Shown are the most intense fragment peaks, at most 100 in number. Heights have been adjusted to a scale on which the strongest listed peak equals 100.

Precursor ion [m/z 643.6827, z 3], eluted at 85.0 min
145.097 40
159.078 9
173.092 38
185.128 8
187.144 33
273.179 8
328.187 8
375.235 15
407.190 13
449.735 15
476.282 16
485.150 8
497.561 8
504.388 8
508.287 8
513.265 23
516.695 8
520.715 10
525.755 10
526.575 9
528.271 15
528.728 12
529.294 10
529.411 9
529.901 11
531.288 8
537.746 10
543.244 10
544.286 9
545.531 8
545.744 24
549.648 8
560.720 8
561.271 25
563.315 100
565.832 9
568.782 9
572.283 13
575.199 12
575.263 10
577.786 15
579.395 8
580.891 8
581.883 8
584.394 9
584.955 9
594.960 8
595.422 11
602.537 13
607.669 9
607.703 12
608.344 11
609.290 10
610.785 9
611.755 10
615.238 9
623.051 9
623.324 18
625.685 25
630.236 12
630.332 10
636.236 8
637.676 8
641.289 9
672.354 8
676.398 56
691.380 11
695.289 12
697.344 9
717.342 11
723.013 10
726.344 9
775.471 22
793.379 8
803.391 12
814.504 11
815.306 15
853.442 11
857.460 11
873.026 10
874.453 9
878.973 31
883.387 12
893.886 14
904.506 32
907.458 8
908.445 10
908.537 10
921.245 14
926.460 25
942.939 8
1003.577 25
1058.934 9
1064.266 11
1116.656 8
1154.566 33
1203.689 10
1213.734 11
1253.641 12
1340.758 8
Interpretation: TAESSLHSIVEVLSTLSR
Assignment confidence: 99%
Theoretical neutral mass: 1928.0215 Da | Cleavages seen: 11 of 17 | Organism: Toxoplasma gondii
Annotation:
563.32,y(5)
676.40,y(6)
145.10,a(2)
173.09,b(2)
1154.57,b(11)
904.51,y(8)
878.97,y(16)²⁺
926.46,b(9)
1003.58,y(9)
513.27,b(10)²⁺
775.47,y(7)
476.28,y(4)
577.79,b(11)²⁺
375.24,y(3)
407.19,b(8)²⁺
1253.64,b(12)
1203.69,y(11)
908.45,b(9)-H2O
726.34,b(7)
568.78,b(11)-H2O²⁺
1340.76,y(12)
1116.66,y(10)
328.19,int. VEV
637.68,precursor-H2O³⁺

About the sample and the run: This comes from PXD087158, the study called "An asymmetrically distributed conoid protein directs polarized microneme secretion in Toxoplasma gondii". The sample was sourced from Toxoplasma gondii ME49. Recorded for this sample: extract: streptavidin enrichment of biotinylated proteins, in-gel tryptic digest. Cleaved with trypsin.